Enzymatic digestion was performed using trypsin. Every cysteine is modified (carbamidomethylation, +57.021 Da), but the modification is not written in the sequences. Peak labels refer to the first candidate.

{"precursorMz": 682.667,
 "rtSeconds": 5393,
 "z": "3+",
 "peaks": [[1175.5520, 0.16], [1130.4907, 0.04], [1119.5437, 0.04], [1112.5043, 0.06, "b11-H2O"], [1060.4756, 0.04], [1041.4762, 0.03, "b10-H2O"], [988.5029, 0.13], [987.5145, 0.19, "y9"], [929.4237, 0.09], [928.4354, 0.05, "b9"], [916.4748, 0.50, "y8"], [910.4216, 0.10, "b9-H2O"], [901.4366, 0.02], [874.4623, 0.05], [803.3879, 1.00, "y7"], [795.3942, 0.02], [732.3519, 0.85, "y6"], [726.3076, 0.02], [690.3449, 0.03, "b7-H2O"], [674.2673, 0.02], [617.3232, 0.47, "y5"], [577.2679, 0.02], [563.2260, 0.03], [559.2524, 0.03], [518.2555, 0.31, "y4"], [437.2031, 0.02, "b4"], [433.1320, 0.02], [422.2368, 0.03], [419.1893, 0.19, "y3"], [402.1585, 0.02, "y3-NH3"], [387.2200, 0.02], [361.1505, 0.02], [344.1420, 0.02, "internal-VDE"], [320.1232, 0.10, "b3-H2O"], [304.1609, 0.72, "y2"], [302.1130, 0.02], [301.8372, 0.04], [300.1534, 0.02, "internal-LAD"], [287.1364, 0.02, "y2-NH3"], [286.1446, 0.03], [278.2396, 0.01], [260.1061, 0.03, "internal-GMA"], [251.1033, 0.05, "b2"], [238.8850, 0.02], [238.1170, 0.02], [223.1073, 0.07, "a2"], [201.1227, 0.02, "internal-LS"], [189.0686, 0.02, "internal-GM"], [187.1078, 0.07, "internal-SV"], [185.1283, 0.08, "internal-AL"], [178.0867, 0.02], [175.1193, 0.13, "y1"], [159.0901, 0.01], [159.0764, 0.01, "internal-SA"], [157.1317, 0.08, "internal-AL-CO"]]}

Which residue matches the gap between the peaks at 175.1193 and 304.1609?
The match is glutamate (E): gap 129.0416, residue mass 129.0426.

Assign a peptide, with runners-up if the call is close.
YSSVLSAYGMALADVVDER
Match confidence: very high

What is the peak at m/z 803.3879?
m/z 803.3879 is due to y7, that is, the last 7 residues (ADVVDER), charge 1+.